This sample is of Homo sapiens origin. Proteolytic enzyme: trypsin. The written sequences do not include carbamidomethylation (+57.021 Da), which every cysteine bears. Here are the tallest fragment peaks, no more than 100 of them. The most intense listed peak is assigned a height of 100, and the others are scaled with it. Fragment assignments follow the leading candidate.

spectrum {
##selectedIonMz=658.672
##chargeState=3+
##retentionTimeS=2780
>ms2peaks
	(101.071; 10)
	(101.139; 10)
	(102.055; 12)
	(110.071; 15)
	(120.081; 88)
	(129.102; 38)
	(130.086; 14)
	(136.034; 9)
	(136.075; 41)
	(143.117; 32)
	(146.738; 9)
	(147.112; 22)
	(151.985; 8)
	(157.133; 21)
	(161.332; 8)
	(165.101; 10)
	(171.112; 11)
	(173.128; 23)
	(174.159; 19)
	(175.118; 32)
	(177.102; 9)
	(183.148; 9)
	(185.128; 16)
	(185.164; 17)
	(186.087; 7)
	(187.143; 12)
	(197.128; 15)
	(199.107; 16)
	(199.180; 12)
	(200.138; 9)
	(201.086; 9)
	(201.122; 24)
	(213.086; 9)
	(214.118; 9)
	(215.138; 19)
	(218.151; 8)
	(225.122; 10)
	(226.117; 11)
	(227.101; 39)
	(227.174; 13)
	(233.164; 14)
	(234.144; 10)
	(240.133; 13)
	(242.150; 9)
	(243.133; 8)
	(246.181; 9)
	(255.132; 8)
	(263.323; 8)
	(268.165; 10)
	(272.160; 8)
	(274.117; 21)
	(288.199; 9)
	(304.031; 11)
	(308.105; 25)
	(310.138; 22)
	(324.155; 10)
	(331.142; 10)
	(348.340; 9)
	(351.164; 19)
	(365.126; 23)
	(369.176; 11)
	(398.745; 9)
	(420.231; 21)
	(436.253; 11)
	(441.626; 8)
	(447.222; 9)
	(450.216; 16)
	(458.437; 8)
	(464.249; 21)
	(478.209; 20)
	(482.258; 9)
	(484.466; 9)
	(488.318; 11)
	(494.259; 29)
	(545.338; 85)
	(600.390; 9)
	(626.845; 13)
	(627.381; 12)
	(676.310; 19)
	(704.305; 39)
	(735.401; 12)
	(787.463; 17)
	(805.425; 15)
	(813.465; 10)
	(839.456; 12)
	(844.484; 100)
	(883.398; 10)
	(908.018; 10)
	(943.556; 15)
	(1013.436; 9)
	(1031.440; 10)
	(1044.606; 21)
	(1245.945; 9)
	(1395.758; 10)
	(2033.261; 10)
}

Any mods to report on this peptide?
Yes. The peptide carries the following: deamidation on Q6 and deamidation on Q12.

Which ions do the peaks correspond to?
102.055 = E immonium; 120.081 = F immonium; 175.118 = y1; 268.165 = GLP internal; 272.160 = LGT internal; 288.199 = y2; 308.105 = b2; 324.155 = PQ(deam)P internal; 331.142 = CGL internal; 365.126 = b3; 450.216 = a4; 478.209 = b4; 488.318 = y4; 545.338 = y5; 626.845 = y12-H2O(2+); 676.310 = a6; 704.305 = b6; 787.463 = y7; 844.484 = y8; 943.556 = y9; 1013.436 = b9-H2O; 1031.440 = b9; 1044.606 = y10

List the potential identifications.
FCGLPQ(deam)PETVGQ(deam)LGTVLR
Posterior probability: 0.95

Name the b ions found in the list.
b2, b3, b4, b6 and b9.

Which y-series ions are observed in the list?
y1, y2, y4, y5, y7, y8, y9 and y10.

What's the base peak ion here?
The peak at m/z 844.484 is the ion y8, which here means the last 8 residues (GQLGTVLR), charge 1+.